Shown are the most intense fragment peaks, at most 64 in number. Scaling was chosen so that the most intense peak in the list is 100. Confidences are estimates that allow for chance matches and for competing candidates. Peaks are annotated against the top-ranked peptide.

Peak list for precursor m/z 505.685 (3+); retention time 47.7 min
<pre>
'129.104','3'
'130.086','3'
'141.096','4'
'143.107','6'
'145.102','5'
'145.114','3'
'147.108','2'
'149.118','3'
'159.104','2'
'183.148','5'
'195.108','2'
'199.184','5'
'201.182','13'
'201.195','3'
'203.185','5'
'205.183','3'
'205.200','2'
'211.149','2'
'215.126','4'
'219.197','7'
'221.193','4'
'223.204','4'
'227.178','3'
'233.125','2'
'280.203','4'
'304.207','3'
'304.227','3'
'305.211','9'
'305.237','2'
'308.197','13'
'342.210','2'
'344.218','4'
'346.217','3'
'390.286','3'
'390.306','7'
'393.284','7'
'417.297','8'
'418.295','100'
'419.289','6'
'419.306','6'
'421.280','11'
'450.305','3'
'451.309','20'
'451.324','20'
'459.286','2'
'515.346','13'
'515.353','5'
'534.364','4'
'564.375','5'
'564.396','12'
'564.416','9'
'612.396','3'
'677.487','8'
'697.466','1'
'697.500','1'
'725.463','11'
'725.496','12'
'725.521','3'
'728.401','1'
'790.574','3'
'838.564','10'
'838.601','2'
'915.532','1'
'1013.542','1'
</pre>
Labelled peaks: y1 (451.324), y2 (564.396), y3 (677.487), y4 (790.574), b1 (418.295), b2 (515.346), b3 (612.396), b4 (725.496), b5 (838.564), a1 (390.306), int PPL (308.197), int PPLI (421.280), int PPLIL (534.364), intact tag (305.211)
Peptide call: [iTRAQ8plex]-LPPLILLK[iTRAQ8plex]
Reliability: almost certain, 99%
Next best: none in contention
Formula: C60[13C]14H131N15[15N]2O15; Share of listed intensity explained: 51%; Backbone bonds with an ion: 7 of 7; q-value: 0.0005; From protein: Serpin domain-containing protein (SERPINF2, A0ABI8AJH7); Measured neutral mass: 1514.033 Da

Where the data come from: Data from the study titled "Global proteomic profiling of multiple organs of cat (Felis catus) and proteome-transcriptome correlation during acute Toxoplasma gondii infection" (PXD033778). In terms of species, the sample is from Felis catus. Sample conditions: time: 7 days post-infection. The digest was prepared with trypsin. Acquired on TripleTOF 5600.